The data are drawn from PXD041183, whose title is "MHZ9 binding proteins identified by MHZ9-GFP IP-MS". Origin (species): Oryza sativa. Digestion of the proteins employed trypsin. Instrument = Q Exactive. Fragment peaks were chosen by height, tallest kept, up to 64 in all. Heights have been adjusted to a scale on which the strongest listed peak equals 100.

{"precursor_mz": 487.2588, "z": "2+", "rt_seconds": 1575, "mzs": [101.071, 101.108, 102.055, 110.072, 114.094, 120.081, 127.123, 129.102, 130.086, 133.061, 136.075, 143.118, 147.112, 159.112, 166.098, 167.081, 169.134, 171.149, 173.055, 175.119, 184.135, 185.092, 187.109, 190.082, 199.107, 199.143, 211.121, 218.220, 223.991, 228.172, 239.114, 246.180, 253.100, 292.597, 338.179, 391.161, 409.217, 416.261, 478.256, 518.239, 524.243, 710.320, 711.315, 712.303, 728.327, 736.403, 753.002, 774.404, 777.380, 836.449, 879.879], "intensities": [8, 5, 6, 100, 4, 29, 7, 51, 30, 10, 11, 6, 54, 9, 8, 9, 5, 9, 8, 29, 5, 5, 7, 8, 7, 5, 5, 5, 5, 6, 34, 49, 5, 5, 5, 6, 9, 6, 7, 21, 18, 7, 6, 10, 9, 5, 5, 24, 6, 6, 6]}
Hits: {"HTVAGFDVK": "99%"}
Modifications: none; Calculated mass: 972.5029 Da; Mass error: +0.2 ppm; Intensity explained: 58%; Backbone bonds with an ion: 6 of 8; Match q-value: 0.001; Measured neutral mass: 972.503 Da; Residues the ladder does not order: G5-D7
What each peak is:
101.108 → K immonium
110.072 → H immonium
120.081 → F immonium
129.102 → y(1)-H2O
130.086 → y(1)-NH3
147.112 → y(1)
211.121 → a(2)
228.172 → y(2)-H2O
239.114 → b(2)
246.180 → y(2)
338.179 → b(3)
391.161 → int(AGFD)
409.217 → b(4)
478.256 → parent-H2O²⁺
710.320 → b(7)-H2O
728.327 → b(7)
836.449 → y(8)